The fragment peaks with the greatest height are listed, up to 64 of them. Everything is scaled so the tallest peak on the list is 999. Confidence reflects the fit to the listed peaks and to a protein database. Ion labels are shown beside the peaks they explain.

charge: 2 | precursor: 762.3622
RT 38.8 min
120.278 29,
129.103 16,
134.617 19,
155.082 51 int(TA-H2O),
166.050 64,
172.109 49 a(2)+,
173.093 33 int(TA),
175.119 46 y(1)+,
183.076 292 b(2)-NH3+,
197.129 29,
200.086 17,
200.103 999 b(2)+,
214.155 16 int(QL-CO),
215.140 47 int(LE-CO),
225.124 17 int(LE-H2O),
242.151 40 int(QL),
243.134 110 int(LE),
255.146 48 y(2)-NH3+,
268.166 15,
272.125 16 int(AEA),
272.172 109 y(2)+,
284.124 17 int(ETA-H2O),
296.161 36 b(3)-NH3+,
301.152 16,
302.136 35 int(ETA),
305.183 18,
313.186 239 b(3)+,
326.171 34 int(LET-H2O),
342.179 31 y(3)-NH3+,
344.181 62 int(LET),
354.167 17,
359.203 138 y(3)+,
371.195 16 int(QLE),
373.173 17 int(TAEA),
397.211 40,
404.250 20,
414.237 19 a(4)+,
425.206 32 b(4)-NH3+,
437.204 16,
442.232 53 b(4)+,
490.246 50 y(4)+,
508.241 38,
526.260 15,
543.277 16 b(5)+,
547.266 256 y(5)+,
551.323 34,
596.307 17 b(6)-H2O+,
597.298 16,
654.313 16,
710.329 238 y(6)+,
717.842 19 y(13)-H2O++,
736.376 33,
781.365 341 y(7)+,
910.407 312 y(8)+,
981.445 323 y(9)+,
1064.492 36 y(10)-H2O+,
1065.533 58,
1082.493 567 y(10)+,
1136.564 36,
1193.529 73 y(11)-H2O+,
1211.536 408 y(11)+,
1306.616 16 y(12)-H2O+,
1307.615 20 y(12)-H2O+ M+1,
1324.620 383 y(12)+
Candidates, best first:
- AQLETAEAYGMSPR (99%)
Modifications: none
Chemical formula: C64H102N18O23S
Theoretical neutral mass: 1522.7086 Da
Matched intensity: 91%
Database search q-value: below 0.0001
Species: Paracoccus denitrificans
Residues whose order the peaks leave open: A1-Q2

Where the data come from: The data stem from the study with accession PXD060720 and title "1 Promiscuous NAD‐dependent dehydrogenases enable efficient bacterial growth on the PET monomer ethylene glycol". Organism: Paracoccus denitrificans SD1. Experimental condition: material: cells. The digestion used trypsin. Mass spectrometer Orbitrap Exploris 480, fragmentation HCD.